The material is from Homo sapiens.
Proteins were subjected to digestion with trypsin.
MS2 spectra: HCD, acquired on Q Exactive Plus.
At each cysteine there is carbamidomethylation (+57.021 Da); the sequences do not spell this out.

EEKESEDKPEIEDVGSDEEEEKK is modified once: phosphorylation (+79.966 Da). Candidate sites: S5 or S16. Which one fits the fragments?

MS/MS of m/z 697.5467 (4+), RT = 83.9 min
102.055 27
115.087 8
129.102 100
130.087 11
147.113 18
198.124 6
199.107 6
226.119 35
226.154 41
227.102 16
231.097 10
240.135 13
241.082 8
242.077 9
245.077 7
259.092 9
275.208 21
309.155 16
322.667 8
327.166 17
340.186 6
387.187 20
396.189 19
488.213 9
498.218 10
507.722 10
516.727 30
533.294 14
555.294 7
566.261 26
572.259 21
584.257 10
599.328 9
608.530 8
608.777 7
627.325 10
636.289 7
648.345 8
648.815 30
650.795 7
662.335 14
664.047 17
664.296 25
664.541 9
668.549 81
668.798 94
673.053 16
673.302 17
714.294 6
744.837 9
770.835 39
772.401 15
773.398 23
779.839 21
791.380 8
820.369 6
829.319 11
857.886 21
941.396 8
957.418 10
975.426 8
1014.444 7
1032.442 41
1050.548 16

S16 bears the modification, and the peptide is EEKESEDKPEIEDVGS[Phospho]DEEEEKK. b15^3 at 572.259 and b13^2 at 779.839: consistent with S16, not with S5.

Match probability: 0.99
Matched peaks: 147.113 y1, 275.208 y2, 533.294 y4, 662.335 y5, 791.380 y6, 396.189 y6^2, 259.092 b2, 387.187 b3, 975.426 b8, 488.213 b8^2, 779.839 b13^2, 857.886 b15^2, 572.259 b15^3, 129.102 y1-18, 130.087 y1-17, 322.667 y5-18^2, 1032.442 y9-98, 516.727 y9-98^2, 566.261 y10-98^2, 744.837 y13-98^2, 241.082 b2-18, 498.218 b4-18, 714.294 b6-18, 829.319 b7-18, 957.418 b8-18, 770.835 b13-18^2, 820.369 b14-18^2, 102.055 a1, 231.097 a2, 673.053 parent-98^4, 199.107 PE-28 internal, 226.154 KP internal, 227.102 PE internal, 245.077 ED internal, 340.186 PEI internal, 584.257 PEIED internal, 673.302 parent-98^4 isotope